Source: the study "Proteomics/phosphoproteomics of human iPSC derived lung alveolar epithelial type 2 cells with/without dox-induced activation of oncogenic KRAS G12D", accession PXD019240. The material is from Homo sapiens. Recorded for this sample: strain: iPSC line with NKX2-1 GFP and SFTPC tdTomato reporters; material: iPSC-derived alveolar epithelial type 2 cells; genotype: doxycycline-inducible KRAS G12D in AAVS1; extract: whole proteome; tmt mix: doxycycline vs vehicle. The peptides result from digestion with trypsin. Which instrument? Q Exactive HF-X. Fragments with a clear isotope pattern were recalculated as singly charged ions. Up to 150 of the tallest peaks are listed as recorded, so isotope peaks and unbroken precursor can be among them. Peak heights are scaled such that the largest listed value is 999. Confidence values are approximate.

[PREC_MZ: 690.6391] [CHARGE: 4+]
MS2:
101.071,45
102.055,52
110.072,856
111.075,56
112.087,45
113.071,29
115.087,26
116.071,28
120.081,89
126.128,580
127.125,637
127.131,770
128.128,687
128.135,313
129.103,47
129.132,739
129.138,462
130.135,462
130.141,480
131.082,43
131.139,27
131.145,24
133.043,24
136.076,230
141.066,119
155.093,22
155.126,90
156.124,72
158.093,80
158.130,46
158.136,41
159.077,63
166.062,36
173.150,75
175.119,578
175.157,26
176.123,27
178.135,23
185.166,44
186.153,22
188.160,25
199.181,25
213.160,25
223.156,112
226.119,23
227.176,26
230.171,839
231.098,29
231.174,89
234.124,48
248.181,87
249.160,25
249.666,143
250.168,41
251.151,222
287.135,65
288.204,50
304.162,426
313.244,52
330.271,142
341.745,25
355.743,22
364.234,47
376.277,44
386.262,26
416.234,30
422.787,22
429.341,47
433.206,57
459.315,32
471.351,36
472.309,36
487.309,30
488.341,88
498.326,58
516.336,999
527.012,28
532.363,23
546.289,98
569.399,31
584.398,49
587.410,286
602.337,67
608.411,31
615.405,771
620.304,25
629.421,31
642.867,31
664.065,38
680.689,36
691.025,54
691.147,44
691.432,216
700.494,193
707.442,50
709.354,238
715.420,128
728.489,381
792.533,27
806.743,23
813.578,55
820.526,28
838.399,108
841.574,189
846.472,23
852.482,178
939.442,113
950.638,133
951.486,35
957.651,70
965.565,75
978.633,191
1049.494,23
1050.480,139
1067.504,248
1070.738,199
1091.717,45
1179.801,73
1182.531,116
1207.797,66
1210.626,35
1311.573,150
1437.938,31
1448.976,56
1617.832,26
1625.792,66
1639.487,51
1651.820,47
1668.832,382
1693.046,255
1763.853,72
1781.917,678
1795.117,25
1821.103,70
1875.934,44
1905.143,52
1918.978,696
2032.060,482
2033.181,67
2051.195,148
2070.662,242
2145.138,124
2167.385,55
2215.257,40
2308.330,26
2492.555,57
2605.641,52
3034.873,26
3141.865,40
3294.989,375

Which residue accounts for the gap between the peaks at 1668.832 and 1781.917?
The gap equals 113.085 and corresponds to leucine or isoleucine (L/I), which has a residue mass of 113.084.

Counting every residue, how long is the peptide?
19 residues in total.

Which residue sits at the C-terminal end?
R, arginine.

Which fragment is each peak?
mz,ion
175.12,y1 +R
304.16,y2 +E
433.21,y3 +E
546.29,y4 +L
709.35,y5 +Y
838.40,y6 +E
939.44,y7 +T
1067.50,y8 +Q
1182.53,y9 +D
1311.57,y10 +E
1668.83,y11 +K[+229.1629]
1781.92,y12 +L
1918.98,y13 +H
2032.06,y14 +L
2145.14,y15 +I
159.08,b2 +GT
516.34,b3 +K[+229.1629]
615.41,b4 +V
728.49,b5 +I
841.57,b6 +L
978.63,b7 +H
1091.72,b8 +L
1448.98,b9 +K[+229.1629]
1693.05,b11 +ED
1821.10,b12 +Q
2051.20,b14 +TE
158.09,y1-NH3
287.14,y2-NH3
1049.49,y8-H2O
1050.48,y8-NH3
1651.82,y11-NH3
951.49,y13-NH3++
141.07,b2-H2O
498.33,b3-H2O
249.67,b3-H2O++
355.74,b5-H2O++
2033.18,b14-H2O
488.34,a3
587.41,a4
700.49,a5
813.58,a6
950.64,a7
185.17,int VI-CO
199.18,int IL-CO
213.16,int VI
223.16,int LH-CO
227.18,int IL
231.10,int TE
251.15,int LH
364.23,int ILH
459.32,int TK[+229.1629]
471.35,int LK[+229.1629]
487.31,int K[+229.1629]E
602.34,int K[+229.1629]ED
608.41,int HLK[+229.1629]
715.42,int LK[+229.1629]ED
101.07,immonium Q
102.06,immonium E
110.07,immonium H
112.09,immonium R-NH3
136.08,immonium Y
230.17,intact tag
126.13,reporter ion
127.13,reporter ion
127.13,reporter ion
128.13,reporter ion
128.14,reporter ion
129.13,reporter ion
129.14,reporter ion
130.14,reporter ion
130.14,reporter ion
131.14,reporter ion
131.15,reporter ion
111.08,immonium H iso1
176.12,y1 iso1
231.17,intact tag iso1
250.17,b3-H2O++ iso1

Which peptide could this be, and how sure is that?
GTK[+229.1629]VILHLK[+229.1629]EDQTEYLEER (confident)

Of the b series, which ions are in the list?
b2, b3, b4, b5, b6, b7, b8, b9, b11, b12 and b14.

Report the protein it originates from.
Heat shock protein HSP 90-alpha (HSP90AA1, P07900), residues 183 to 201 (not unique: other genes encoding it, 2).

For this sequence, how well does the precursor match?
The error is +0.1 ppm relative to the theoretical m/z of 690.6390.

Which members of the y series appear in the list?
y1, y2, y3, y4, y5, y6, y7, y8, y9, y10, y11, y12, y13, y14 and y15.